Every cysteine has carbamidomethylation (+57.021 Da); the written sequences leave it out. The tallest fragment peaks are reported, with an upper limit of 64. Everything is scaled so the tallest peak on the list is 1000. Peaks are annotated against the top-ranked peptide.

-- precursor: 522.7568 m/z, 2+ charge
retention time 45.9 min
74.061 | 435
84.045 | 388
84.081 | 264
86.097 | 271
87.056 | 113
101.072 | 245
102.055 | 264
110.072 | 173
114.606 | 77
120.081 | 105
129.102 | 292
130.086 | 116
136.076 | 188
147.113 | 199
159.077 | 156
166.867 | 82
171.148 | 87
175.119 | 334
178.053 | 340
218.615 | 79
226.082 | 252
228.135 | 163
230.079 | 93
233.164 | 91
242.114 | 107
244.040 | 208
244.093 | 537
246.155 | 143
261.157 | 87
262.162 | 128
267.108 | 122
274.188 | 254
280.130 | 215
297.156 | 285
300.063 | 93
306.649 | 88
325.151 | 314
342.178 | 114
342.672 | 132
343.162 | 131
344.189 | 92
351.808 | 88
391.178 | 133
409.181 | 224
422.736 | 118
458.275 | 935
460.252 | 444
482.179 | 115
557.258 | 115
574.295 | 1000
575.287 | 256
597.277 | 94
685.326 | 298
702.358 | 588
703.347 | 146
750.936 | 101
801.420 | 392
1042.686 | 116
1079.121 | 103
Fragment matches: immonium E-H2O (84.045) | immonium N (87.056) | immonium Q (101.072) | a1 (102.055) | y1 (175.119) | b2-H2O (226.082) | b2 (244.093) | y2 (274.188) | b3-H2O (325.151) | internal NVQ (342.178) | y6-H2O 2+ (342.672) | b3 (343.162) | y4 (460.252) | y5 (574.295) | y6-NH3 (685.326) | y6 (702.358) | y7 (801.420)
Candidates, best first:
* ENVQNGEVR	99%
Elemental formula: C41H69N15O17 | Calculated mass: 1043.4996 Da | Explained intensity: 44% | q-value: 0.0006 | Organism: Saccharomyces cerevisiae | Observed mass: 1043.499 Da

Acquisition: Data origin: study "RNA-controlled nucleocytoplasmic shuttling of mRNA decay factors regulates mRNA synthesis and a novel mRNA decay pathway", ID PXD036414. The analysed material came from Saccharomyces cerevisiae. The sample: treatment: anti-FLAG pull-down (bait Xrn1-FLAG); extract: SDS-PAGE in-gel tryptic digest. Proteins were subjected to digestion with trypsin. Measured on Q Exactive (HCD).